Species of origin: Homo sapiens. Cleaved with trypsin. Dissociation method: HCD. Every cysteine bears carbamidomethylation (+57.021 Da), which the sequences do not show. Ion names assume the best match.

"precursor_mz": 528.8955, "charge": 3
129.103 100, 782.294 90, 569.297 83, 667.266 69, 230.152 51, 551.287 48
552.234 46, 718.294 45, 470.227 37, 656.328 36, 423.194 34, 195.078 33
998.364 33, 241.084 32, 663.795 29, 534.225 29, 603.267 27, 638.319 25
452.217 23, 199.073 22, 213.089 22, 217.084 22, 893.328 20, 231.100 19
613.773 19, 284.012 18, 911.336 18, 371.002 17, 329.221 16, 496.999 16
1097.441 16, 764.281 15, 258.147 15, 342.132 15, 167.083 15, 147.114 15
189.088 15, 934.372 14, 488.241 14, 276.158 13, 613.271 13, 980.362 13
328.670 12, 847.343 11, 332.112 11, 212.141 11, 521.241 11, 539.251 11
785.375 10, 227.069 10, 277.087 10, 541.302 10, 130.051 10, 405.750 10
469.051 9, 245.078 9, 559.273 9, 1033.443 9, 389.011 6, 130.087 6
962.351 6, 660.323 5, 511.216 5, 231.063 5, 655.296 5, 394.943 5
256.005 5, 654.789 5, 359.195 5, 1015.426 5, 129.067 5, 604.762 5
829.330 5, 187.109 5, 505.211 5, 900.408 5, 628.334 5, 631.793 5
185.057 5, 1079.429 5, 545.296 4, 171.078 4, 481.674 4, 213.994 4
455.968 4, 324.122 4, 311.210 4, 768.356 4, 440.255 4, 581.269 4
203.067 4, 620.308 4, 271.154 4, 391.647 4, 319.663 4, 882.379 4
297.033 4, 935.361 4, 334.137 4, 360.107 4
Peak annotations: 129.103 = y1-H2O, 130.087 = y1-NH3, 147.114 = y1, 187.109 = int. VS, 189.088 = int. SE-CO, 199.073 = int. SE-H2O, 203.067 = int. DD-CO, 212.141 = int. TK-H2O, 217.084 = int. SE, 227.069 = int. ED-H2O, 230.152 = int. TK, 231.063 = int. DD, 231.100 = a2, 241.084 = b2-H2O, 245.078 = int. ED, 258.147 = y2-H2O, 276.158 = y2, 277.087 = int. EM[Oxidation], 311.210 = int. TKV-H2O, 328.670 = b6-H2O^2+, 329.221 = int. TKV, 332.112 = int. SED, 334.137 = y5^2+, 342.132 = b3-H2O, 359.195 = y3-CH4SO, 360.107 = int. EDD, 391.647 = y6^2+, 423.194 = y3, 470.227 = b4-H2O, 488.241 = b4, 534.225 = y4-H2O, 552.234 = y4, 569.297 = b5-H2O, 581.269 = y10-CH4SO^2+, 603.267 = y5-CH4SO, 604.762 = y10-NH3^2+, 613.271 = y10^2+, 613.773 = y10^2+ 13C, 631.793 = y11-CH4SO^2+, 654.789 = y11-H2O^2+, 655.296 = y11-H2O^2+ 13C, 656.328 = b6-H2O, 663.795 = y11^2+, 667.266 = y5, 718.294 = y6-CH4SO, 764.281 = y6-H2O, 782.294 = y6, 785.375 = b7-H2O, 847.343 = y7-CH4SO, 893.328 = y7-H2O, 900.408 = b8-H2O, 911.336 = y7, 934.372 = y8-CH4SO, 980.362 = y8-H2O, 998.364 = y8, 1015.426 = b9-H2O, 1033.443 = b9, 1079.429 = y9-H2O, 1097.441 = y9
Possible identities: {"EETKVSEDDEM[Oxidation]EK": "confident"}
Modified residues: oxidation on M11 | Monoisotopic mass: 1583.6509 Da | Measured neutral mass: 1583.665 Da